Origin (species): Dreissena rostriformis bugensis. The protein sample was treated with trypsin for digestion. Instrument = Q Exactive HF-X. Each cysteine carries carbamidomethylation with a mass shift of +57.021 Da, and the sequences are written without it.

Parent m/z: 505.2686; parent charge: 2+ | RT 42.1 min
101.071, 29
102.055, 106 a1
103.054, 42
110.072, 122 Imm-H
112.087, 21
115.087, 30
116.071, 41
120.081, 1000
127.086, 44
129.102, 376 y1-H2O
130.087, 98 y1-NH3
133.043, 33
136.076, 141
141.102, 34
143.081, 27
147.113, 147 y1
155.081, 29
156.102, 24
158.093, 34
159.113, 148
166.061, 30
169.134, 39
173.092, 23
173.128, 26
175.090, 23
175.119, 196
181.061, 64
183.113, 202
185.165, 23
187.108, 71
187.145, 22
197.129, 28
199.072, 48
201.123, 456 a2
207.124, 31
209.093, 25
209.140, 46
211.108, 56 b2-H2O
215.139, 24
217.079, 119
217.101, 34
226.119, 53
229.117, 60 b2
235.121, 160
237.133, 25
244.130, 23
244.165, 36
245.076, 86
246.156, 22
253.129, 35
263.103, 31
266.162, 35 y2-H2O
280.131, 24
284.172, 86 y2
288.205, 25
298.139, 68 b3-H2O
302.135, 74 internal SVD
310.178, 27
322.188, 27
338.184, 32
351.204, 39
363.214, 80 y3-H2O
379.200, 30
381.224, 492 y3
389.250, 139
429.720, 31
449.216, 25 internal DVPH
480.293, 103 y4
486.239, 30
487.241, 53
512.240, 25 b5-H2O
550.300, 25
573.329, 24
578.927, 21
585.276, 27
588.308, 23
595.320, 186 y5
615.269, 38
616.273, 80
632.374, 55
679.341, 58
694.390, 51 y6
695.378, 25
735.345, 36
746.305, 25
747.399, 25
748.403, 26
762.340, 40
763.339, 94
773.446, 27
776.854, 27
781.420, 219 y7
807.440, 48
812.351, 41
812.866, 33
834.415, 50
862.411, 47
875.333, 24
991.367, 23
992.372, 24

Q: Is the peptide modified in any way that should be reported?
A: Modifications to report: none.

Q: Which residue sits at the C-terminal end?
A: Lysine, K.

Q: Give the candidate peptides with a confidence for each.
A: EVSVDVPHK
Confidence in the match: 0.99

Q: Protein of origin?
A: K Homology domain-containing protein (DPMN_129122, A0A9D4H8G3, Dreissena polymorpha), residues 577 to 585.

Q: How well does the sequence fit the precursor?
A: Theoretical m/z 505.2693; mass error -1.3 ppm.